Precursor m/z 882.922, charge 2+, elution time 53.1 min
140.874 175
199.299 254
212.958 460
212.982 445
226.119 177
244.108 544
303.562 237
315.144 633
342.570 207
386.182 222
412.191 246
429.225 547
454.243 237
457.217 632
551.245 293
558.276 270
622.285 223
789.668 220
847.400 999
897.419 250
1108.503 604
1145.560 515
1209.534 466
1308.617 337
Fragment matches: 551.245 (y5) | 622.285 (y6) | 847.400 (y8) | 1108.503 (y10) | 1209.534 (y11) | 1308.617 (y12) | 244.108 (b2) | 315.144 (b3) | 386.182 (b4) | 457.217 (b5) | 1145.560 (y11-CH4SO) | 429.225 (a5) | 226.119 (int PQ)
Peptide call: GWAAAVTFNPQAGAEM[Oxidation]K [99%]
PTMs: oxidation on M16
Calculated mass: 1763.8301 Da
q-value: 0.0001
Protein match: Phosphoribosylformylglycinamidine synthase (PFAS, F1N4K1)
Residues: 1157-1173
Measured neutral mass: 1763.829 Da
Order not shown by the fragments: G1-W2, F8-N9, P10-Q11, G13-K17

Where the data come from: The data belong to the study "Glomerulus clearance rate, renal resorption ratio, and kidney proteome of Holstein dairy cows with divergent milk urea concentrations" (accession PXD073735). Material from Bos taurus was analysed. Proteins were proteolysed with trypsin. Measurements were performed with Q Exactive HF as the instrument.